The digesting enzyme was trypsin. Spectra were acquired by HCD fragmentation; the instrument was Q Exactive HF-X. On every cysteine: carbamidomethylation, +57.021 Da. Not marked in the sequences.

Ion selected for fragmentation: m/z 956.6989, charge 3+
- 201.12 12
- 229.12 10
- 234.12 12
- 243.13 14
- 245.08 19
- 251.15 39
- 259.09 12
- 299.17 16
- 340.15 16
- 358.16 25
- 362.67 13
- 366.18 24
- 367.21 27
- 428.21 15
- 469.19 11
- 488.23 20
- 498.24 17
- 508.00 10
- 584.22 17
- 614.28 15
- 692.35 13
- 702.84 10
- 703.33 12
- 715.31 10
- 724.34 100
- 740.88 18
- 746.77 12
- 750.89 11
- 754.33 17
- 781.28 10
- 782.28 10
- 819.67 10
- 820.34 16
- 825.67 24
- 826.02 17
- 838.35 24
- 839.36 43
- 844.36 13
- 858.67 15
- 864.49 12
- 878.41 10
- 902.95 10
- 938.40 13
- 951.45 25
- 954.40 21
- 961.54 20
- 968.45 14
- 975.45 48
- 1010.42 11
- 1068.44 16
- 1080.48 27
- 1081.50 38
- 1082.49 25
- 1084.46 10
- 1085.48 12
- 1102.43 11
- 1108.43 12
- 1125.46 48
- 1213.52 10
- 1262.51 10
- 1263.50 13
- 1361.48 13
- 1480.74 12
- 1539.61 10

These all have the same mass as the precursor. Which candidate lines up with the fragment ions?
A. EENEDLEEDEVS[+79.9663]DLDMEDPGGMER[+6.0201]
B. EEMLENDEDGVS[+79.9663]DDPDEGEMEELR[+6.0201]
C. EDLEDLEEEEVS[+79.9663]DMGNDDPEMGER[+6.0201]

Option: C; peptide: EDLEDLEEEEVS[+79.9663]DMGNDDPEMGER[+6.0201].

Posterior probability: 0.99
Assignments: 245.08: b2; 340.15: b3-18; 358.16: b3; 362.67: y6^2; 367.21: y3; 469.19: b4-18; 498.24: y4; 584.22: b5-18; 715.31: b6; 724.34: y6; 839.36: y7; 844.36: b7; 954.40: y8; 1068.44: y9; 1102.43: b9; 1108.43: y10-17; 1125.46: y10; 1263.50: y22-98^2; 1361.48: y23-17^2; 1539.61: y14-98